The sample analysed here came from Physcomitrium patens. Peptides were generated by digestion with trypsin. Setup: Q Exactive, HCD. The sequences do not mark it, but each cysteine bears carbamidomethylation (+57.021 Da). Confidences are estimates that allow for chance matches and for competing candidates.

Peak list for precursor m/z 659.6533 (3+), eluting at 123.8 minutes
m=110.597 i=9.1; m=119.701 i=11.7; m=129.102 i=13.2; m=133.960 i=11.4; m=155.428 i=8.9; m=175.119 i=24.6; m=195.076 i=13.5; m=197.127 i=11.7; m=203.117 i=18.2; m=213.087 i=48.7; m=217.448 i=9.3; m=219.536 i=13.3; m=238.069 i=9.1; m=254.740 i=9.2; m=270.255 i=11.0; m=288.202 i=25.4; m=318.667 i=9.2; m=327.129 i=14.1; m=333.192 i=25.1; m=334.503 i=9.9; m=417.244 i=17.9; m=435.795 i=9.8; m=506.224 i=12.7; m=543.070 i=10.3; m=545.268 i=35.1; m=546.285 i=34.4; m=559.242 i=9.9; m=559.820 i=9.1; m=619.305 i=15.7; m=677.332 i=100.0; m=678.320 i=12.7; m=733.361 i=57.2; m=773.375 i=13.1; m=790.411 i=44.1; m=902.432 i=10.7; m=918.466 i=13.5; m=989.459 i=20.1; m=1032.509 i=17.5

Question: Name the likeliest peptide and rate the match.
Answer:
1. KTM(+15.99)EINPDNQIMEELR (confidence 99%)

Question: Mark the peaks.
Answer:
ion	m/z
y1	175.119
int PD	213.087
y2	288.202
int NPD	327.129
y3	417.244
b4	506.224
y4	546.285
b5	619.305
y5	677.332
b6	733.361
y6-NH3	773.375
y6	790.411
y7	918.466
y8	1032.509

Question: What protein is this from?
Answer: Histidine kinase/HSP90-like ATPase domain-containing protein (LOC112286538, A9TFM2), residues 612 to 627; it is shared, with other genes numbering 4.

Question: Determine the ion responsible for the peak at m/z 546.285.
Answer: It is y4 at m/z 546.285: the last 4 residues (EELR), charge 1+.

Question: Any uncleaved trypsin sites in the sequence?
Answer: Missed cleavages: 1; C-terminal to K1.

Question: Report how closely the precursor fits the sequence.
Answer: Error in ppm: +1.9 (calculated m/z 659.6520).